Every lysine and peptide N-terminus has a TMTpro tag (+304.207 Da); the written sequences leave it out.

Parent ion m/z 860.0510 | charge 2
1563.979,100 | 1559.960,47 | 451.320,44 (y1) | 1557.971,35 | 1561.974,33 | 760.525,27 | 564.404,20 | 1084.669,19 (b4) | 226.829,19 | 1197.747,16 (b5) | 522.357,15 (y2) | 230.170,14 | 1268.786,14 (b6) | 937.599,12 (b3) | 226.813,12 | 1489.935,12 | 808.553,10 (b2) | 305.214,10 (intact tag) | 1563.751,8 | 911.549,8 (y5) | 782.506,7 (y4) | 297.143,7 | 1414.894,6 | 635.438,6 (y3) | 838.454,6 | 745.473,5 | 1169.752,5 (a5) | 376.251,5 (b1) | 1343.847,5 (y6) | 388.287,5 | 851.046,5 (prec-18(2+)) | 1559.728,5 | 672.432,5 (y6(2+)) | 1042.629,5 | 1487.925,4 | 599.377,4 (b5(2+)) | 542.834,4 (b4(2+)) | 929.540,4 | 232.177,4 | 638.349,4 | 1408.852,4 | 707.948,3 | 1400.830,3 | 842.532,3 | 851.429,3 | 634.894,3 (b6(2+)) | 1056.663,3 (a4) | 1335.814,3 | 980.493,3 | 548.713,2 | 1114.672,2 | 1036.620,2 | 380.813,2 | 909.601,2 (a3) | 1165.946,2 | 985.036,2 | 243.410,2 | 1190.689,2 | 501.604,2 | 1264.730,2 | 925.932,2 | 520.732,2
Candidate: AKEFIAK
Posterior probability: 0.98
PTMs: only the fixed ones | Formula: C62[13C]21H138N12[15N]6O19 | Theoretical neutral mass: 1718.0912 Da | Precursor mass error: -2.2 ppm | Matched intensity: 32% | Cleavages seen: 6 of 6 | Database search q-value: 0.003 | Observed mass: 1718.087 Da | Stretches of unproven order: none

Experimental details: The proteins were cleaved with trypsin. The mass spectrometer used for acquisition was Orbitrap Fusion Lumos.